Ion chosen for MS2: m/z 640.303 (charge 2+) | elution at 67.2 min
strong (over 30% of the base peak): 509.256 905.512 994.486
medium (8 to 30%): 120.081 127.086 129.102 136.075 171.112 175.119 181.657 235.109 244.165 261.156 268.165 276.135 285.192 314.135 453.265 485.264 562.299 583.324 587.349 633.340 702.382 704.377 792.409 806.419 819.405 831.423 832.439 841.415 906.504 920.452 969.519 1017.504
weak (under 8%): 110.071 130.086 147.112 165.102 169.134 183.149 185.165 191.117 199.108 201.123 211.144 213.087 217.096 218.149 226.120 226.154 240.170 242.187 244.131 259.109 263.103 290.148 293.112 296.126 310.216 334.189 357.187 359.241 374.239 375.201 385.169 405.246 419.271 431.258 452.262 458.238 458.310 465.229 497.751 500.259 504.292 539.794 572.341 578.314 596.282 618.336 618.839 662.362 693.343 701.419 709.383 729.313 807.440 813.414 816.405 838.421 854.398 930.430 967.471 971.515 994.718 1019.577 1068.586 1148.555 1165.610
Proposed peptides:
#1 FDPTDAAMAAAAK (confident, 99%)
Modified residues: none; Chemical formula: C55H86N14O19S; Share of listed intensity explained: 25%; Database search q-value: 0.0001; Protein match: HTH-type transcriptional regulator Rv1152 (Rv1152, O06550); Residues: 83-95; Measured neutral mass: 1278.591 Da
Peak labels:
m/z 147.112: y1 +K
m/z 218.149: y2 +A
m/z 431.258: y5 +AAA
m/z 562.299: y6 +M
m/z 633.340: y7 +A
m/z 704.377: y8 +A
m/z 819.405: y9 +D
m/z 920.452: y10 +T
m/z 1017.504: y11 +P
m/z 509.256: y11^2
m/z 263.103: b2 +FD
m/z 129.102: y1-H2O
m/z 130.086: y1-NH3
m/z 201.123: y2-NH3
m/z 235.109: a2
m/z 296.126: internal DPT-H2O
m/z 314.135: internal DPT
m/z 385.169: internal PTDA
m/z 120.081: Imm-F
Likely co-fragmented peptide: IPVHMVEVINK/2 at m/z 639.87, with b2 211.144, y2 261.156, y3 374.239, b5 578.314, y6 701.419, b7 806.419, y8 969.519, y9 1068.586

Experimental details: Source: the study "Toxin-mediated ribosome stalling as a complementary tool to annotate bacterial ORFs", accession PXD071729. Sampled organism(s): Mycobacterium tuberculosis H37Rv. The protein sample was treated with trypsin for digestion. Instrument used: Orbitrap Eclipse.